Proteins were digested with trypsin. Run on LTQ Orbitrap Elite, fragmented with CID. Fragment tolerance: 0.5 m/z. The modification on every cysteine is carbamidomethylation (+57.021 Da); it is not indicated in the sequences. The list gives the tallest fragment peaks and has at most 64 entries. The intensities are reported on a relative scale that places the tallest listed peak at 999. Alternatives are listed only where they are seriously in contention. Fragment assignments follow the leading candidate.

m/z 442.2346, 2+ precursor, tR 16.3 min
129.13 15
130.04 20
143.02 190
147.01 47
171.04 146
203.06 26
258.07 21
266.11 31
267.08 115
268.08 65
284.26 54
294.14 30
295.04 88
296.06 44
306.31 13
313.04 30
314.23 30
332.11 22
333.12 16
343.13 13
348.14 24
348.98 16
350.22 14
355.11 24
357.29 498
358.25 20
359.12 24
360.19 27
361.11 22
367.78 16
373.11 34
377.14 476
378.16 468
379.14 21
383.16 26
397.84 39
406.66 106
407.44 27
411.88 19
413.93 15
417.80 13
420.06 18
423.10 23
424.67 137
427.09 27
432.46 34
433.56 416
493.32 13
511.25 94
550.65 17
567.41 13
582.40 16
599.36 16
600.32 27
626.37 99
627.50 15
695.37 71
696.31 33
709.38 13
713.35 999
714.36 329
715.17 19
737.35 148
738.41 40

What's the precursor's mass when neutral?
Neutral mass: 882.455 Da; formula: (m/z − 1.00728) × 2.

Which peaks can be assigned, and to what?
147.01 y1; 284.26 y2; 383.16 y3; 511.25 y4; 626.37 y5; 713.35 y6; 357.29 y6^2; 406.66 y7^2; 171.04 b2; 258.07 b3; 373.11 b4; 600.32 b6; 737.35 b7; 130.04 y1-NH3; 266.11 y2-H2O; 267.08 y2-NH3; 695.37 y6-H2O; 355.11 b4-H2O; 143.02 a2; 433.56 p-H2O^2; 627.50 y5 M+1; 714.36 y6 M+1; 738.41 b7 M+1

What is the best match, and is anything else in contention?
AVSDQVHK
Reliability: secure

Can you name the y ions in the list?
y1, y2, y3, y4, y5, y6 and y7.

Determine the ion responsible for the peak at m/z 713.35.
The peak at m/z 713.35 is assigned to y6, which represents the last 6 residues (SDQVHK), charge 1+.